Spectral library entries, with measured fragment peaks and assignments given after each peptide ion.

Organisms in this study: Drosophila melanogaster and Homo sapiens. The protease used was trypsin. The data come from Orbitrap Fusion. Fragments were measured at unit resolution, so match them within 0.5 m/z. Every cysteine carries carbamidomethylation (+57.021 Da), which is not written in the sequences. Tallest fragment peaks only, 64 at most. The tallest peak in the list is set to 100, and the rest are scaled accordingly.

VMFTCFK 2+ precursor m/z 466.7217
110.3 6
120.2 18 imm(F)
129.2 16 y1-H2O
130.2 6
133.1 11
136.2 7
141.2 7
147.2 11 y1
153.2 5
155.2 100
156.2 8
158.1 4
159.1 5
173.2 4
175.2 8
183.2 6
185.2 4
187.2 6
201.2 8
202.4 5
203.2 89 a2
204.2 7
214.2 4
229.2 5
231.2 18 b2
249.2 5
251.2 6
262.1 6
272.2 5
279.2 4
280.2 11
294.2 19 y2
300.1 6
308.2 5
318.2 7
391.2 17
409.4 34
410.3 13
436.2 4 y3-H2O
437.2 7 y3-NH3
440.5 11
441.3 4
454.2 36 y3
455.2 8 y3 M+1
456.3 7
457.4 6
474.3 7
475.3 4
555.2 29 y4
556.2 10 y4 M+1
589.3 10
590.3 9
632.3 4
684.3 11 y5-H2O
685.2 4
702.2 83 y5
703.2 32 y5 M+1
720.3 8
721.3 12
722.3 6
818.3 10
819.3 7
833.3 27 y6
834.2 14 y6 M+1
Chance of being right: 0.99